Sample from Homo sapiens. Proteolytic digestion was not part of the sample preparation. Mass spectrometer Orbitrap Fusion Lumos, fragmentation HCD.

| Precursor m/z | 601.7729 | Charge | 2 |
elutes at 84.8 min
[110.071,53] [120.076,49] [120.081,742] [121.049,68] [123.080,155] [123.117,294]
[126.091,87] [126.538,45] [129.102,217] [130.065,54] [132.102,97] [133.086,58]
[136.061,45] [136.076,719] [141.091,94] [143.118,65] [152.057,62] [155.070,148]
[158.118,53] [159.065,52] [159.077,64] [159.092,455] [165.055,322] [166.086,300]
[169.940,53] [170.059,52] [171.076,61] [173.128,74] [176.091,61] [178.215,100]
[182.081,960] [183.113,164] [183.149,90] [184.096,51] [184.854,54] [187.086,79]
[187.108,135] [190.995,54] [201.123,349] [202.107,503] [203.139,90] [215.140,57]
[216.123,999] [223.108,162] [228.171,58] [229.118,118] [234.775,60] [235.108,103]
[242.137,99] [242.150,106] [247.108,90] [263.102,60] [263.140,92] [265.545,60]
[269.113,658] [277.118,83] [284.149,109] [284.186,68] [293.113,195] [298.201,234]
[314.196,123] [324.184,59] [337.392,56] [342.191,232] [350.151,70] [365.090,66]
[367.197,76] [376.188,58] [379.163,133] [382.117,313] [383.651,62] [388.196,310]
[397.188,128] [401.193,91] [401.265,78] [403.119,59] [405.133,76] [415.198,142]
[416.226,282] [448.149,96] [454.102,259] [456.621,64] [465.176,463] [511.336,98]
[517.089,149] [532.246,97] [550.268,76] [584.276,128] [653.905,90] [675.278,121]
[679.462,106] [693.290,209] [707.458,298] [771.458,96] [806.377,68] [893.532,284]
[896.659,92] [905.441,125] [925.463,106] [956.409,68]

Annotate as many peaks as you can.
182.081 y1, 269.113 y2, 229.118 b2, 415.198 b3, 693.290 b5, 806.377 b6, 379.163 y3-H2O, 956.409 y7-H2O, 397.188 b3-H2O, 675.278 b5-H2O, 201.123 a2, 465.176 WYD internal, 136.076 imm(Y), 159.092 imm(W)

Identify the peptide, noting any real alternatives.
EVWYDIQSY (0.99)